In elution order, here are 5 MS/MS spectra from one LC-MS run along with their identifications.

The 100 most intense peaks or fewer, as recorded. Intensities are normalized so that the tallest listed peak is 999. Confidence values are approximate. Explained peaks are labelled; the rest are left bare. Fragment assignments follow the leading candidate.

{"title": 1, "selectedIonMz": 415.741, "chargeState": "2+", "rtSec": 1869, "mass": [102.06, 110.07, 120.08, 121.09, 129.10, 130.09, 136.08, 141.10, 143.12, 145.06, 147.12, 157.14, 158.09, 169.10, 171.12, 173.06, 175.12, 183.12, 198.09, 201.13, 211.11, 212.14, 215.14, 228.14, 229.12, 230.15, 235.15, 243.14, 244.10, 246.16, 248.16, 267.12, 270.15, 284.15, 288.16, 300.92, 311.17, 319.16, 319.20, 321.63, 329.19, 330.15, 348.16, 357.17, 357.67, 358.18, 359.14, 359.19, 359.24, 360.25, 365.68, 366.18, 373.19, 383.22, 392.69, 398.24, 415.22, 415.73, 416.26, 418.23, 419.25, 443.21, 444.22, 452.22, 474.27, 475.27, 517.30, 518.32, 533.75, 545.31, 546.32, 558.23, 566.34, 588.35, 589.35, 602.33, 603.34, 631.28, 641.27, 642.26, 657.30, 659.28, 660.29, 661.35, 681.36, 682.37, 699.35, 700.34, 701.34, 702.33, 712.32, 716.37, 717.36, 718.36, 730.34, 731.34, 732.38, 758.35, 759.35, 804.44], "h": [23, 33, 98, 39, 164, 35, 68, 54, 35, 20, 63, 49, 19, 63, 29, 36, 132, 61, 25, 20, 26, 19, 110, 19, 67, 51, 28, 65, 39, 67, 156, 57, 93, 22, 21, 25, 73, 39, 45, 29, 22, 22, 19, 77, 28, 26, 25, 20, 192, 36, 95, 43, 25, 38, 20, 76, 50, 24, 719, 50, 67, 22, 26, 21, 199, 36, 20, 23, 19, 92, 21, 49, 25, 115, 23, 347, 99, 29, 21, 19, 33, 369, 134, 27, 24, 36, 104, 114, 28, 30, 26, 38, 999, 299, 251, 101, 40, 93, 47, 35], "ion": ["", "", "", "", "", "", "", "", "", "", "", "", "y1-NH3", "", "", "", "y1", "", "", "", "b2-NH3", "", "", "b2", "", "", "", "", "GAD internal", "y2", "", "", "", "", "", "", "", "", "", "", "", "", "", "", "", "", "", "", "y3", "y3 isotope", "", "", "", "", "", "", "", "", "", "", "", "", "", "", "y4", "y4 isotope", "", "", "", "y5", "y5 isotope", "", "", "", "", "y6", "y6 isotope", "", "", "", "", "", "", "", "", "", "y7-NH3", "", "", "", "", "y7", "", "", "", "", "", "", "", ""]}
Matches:
#1 LNGADIAR via the M+1 peak (prob. 0.90)
Modified residues: none; Cleavages seen: 7 of 7

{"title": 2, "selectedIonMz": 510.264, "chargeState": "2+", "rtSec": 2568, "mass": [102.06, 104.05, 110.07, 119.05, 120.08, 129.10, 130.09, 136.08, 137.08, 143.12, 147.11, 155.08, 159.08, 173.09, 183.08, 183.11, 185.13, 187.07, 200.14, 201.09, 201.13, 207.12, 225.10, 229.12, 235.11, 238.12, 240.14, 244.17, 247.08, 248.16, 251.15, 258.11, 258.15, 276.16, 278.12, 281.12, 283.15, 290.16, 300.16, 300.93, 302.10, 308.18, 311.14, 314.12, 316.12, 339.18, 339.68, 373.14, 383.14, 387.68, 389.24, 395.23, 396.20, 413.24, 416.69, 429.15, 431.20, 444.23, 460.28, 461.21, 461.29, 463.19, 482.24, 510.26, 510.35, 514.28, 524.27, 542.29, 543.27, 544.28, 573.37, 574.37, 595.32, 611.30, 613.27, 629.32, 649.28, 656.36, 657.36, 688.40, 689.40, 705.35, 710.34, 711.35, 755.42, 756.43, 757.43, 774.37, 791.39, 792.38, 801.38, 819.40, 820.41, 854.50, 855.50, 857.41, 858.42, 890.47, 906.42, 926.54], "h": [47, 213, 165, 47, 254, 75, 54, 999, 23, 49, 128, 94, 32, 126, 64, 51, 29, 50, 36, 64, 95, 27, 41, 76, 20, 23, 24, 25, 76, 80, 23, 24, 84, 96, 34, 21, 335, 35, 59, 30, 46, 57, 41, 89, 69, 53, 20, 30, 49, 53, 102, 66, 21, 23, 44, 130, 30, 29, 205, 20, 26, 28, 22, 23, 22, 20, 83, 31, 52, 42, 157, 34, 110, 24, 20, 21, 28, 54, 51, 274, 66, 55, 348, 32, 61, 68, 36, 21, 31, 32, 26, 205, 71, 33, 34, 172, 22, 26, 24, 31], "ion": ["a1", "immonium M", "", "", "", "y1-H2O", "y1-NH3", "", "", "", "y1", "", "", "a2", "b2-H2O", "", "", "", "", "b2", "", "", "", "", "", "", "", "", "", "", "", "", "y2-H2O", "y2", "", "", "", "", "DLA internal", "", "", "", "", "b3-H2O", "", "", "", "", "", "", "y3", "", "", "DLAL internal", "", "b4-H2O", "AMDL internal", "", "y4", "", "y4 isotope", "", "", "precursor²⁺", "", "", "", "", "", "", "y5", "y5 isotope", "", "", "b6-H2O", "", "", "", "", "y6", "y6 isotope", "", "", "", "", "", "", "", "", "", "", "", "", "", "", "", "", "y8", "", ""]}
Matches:
#1 EAMDLALEK (prob. 0.99)
Modified residues: none; Cleavages seen: 8 of 8; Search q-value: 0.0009

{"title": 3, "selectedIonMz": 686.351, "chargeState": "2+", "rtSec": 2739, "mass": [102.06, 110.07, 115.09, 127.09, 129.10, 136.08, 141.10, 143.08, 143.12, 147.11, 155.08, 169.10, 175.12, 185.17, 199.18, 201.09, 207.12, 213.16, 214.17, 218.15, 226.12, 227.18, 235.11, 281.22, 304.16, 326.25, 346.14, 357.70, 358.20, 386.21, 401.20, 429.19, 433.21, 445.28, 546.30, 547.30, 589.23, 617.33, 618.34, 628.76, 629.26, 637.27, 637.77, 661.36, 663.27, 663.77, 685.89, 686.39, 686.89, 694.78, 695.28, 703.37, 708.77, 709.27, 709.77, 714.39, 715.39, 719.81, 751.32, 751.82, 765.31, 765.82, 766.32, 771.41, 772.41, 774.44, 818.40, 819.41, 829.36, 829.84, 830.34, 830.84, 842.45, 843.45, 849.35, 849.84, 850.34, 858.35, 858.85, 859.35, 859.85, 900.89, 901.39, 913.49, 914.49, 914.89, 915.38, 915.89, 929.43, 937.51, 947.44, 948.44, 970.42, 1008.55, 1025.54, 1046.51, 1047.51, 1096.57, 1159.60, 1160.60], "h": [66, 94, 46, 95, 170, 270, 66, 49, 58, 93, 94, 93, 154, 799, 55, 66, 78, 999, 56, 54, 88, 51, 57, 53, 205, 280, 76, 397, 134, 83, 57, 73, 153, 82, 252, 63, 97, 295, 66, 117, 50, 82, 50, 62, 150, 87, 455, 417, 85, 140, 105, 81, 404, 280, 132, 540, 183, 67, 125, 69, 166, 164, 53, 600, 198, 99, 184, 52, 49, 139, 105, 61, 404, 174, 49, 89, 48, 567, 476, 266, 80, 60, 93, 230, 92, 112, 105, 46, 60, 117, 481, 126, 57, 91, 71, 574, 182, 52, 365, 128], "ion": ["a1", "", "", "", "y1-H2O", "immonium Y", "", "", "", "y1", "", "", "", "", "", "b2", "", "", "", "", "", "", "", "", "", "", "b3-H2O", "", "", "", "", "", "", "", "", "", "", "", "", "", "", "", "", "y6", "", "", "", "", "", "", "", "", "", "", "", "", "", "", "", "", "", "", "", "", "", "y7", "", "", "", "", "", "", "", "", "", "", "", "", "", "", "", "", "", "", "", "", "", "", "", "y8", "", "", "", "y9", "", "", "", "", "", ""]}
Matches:
#1 EAYAYLNDATLK (prob. 0.90)
Modified residues: none; Cleavages seen: 6 of 11; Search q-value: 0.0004
Another precursor seems to contribute: VLIVEDEENLAK, charge 2, m/z 686.38; its peaks: 213.16 b2, 218.15 y2, 326.25 b3, 445.28 y4, 703.37 y6, 818.40 y7, 947.44 y8, 1046.51 y9, 1159.60 y10

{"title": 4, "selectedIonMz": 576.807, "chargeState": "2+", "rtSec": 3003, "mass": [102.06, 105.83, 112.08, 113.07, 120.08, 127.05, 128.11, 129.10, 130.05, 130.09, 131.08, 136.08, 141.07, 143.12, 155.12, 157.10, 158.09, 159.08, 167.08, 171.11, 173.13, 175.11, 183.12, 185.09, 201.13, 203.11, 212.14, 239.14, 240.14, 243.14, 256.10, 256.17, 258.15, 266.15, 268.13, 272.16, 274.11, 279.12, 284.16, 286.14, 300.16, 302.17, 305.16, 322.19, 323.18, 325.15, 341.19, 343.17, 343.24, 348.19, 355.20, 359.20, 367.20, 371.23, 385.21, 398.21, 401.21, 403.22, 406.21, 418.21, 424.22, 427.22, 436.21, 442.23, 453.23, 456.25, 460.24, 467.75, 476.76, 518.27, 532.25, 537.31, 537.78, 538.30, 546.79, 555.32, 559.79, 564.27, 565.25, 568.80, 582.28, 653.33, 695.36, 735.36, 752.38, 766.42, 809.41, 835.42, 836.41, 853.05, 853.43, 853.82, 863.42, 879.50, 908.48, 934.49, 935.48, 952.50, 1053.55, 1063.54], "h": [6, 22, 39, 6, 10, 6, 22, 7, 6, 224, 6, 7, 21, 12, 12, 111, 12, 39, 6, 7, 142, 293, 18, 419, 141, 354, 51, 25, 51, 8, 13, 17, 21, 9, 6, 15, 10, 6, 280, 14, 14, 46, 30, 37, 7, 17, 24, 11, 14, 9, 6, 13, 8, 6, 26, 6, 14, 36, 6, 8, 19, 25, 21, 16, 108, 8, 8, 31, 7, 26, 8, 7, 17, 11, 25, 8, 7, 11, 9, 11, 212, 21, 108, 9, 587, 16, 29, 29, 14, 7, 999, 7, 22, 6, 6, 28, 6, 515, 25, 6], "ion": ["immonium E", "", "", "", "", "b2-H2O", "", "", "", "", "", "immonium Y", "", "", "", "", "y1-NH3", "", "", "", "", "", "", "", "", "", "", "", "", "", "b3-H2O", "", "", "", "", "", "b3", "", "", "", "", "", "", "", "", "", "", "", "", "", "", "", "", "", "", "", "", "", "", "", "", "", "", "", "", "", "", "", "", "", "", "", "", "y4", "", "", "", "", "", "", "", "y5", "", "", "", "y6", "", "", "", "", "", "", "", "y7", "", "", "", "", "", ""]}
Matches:
#1 GSELIDSLYR (prob. 0.90)
Modified residues: none; Cleavages seen: 4 of 9; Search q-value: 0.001

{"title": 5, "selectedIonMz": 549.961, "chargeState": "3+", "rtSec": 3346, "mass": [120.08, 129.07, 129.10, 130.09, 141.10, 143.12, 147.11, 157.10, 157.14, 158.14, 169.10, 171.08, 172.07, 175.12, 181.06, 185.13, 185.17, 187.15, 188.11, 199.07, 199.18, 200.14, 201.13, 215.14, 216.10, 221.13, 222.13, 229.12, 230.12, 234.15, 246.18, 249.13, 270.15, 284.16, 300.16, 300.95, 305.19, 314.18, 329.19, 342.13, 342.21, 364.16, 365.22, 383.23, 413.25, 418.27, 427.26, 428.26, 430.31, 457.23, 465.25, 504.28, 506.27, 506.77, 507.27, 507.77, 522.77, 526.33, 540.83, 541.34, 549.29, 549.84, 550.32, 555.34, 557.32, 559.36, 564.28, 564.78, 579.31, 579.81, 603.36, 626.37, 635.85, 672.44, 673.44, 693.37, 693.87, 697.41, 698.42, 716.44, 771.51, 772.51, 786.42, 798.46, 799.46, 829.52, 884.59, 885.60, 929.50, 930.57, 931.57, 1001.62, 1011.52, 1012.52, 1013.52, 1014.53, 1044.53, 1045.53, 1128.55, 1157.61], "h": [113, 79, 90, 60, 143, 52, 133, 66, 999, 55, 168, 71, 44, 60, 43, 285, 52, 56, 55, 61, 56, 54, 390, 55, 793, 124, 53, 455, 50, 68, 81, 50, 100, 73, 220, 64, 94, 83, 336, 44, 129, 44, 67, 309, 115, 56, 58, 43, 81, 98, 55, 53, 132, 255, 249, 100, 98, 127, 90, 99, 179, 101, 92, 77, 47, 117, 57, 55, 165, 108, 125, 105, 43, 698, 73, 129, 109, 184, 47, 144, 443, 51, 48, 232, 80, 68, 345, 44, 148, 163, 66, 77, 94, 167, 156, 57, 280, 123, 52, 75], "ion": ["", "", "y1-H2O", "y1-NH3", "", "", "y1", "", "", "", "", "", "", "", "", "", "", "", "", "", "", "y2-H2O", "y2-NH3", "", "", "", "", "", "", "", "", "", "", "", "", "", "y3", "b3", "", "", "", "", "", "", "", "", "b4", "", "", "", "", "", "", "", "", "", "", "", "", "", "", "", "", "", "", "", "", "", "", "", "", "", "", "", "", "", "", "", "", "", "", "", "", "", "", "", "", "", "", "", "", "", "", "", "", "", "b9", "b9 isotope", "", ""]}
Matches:
#1 EAIIPYLDELADSAK (prob. 0.90)
Modified residues: none; Cleavages seen: 5 of 14; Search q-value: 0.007
Another precursor seems to contribute: TNLVLEAIVK, charge 2, m/z 550.35; its peaks: 216.10 b2, 246.18 y2, 329.19 b3, 430.31 y4, 541.34 b5, 559.36 y5, 672.44 y6, 771.51 y7, 884.59 y8

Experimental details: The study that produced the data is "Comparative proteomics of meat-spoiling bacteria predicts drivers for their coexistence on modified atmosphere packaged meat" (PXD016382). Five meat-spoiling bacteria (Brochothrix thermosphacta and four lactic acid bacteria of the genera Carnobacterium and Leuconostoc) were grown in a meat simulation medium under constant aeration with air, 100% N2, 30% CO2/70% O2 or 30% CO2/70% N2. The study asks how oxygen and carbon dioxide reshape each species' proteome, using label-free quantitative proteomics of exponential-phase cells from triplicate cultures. The enzyme used for digestion was trypsin. Instrument and fragmentation method: Q Exactive HF-X, HCD.